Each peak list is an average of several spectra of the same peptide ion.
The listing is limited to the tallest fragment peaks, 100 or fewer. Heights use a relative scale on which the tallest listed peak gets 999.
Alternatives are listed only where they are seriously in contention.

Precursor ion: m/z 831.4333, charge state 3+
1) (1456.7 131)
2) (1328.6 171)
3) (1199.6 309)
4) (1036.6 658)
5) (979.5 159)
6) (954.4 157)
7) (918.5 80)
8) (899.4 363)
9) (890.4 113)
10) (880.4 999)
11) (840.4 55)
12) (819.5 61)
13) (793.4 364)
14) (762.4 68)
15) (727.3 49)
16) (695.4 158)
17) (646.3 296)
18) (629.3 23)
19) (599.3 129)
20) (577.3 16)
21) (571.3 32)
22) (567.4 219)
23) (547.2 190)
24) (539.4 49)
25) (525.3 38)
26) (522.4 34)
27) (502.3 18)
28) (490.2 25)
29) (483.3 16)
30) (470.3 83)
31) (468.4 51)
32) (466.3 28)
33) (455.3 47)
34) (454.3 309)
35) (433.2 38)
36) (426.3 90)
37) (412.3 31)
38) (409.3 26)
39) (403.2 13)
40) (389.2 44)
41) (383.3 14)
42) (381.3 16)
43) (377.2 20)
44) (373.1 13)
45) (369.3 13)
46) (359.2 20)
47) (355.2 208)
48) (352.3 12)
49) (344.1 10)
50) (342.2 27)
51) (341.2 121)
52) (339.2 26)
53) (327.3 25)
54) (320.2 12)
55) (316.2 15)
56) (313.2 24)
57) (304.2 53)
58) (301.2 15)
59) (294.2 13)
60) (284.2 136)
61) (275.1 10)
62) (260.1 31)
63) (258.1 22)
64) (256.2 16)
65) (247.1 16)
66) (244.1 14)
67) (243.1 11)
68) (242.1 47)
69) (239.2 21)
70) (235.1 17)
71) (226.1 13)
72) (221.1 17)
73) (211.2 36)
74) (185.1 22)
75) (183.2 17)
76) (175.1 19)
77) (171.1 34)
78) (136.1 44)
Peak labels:
175.1,y1
304.2,y2
433.2,y3
547.2,y4
646.3,y5
793.4,y6
880.4,y7
979.5,y8
490.2,y8(2+)
1199.6,y10
1328.6,y11
1456.7,y12
899.4,y15(2+)
171.1,b2
284.2,b3
355.2,b4
454.3,b5
567.4,b6
695.4,b7
629.3,y5-NH3
890.4,y15-H2O(2+)
954.4,y16-H2O(2+)
327.3,a4
426.3,a5
539.4,a6
1036.6,b10 or y9
136.1,imm. Y
455.3,b5 M+1
Top hit: GIIAVLQPIMQEYGVSFVNEER
Assignment confidence: 99%
Runners-up: -
Elemental formula: C112H178N28O34S
Calculated monoisotopic mass: 2491.2781 Da
Matched intensity: 78%
Cleavages seen: 17 of 21
Protein match: Cytochrome P450 2B3 (Cyp2b3, P13107)
Location: 99-120
Stretches of unproven order: G1-I2, P8-M10, Y13-G14

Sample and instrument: Organism(s): Rattus norvegicus. The peptide ions were fragmented by CID. MS2 resolution: low (0.5 m/z tolerance).